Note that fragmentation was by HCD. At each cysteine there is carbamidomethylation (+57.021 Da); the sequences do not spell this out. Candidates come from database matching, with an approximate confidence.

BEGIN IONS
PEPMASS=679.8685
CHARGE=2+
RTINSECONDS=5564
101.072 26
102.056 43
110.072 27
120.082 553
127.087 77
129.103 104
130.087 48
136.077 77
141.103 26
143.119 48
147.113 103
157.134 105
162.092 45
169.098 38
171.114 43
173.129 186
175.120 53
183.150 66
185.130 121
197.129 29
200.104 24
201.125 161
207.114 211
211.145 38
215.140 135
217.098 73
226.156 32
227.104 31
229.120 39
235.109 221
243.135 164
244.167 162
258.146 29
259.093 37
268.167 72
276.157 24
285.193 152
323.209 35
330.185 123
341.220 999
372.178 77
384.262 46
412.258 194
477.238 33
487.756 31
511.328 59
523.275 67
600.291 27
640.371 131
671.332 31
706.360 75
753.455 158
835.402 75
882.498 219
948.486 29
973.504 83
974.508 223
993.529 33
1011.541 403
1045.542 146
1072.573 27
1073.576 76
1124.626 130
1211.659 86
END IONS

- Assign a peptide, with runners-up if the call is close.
  FSIEEIEVAPPK
Chance of being right: 99%

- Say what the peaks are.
  immonium E at 102.056, immonium F at 120.082, y1-H2O at 129.103, y1-NH3 at 130.087, internal AP-CO at 141.103, internal VA-CO at 143.119, y1 at 147.113, internal AP at 169.098, internal VA at 171.114, internal SI-CO at 173.129, internal SI at 201.125, a2 at 207.114, internal IE-CO at 215.140, b2-H2O at 217.098, y2-H2O at 226.156, internal EV at 229.120, b2 at 235.109, internal IE at 243.135, y2 at 244.167, internal EE at 259.093, internal VAP at 268.167, y3-H2O at 323.209, b3-H2O at 330.185, y3 at 341.220, internal IEE at 372.178, y4 at 412.258, b4 at 477.238, y5 at 511.328, y6 at 640.371, y7 at 753.455, y8 at 882.498, y9-H2O at 993.529, y9 at 1011.541, y10 at 1124.626, y11 at 1211.659

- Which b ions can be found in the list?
  b2 and b4.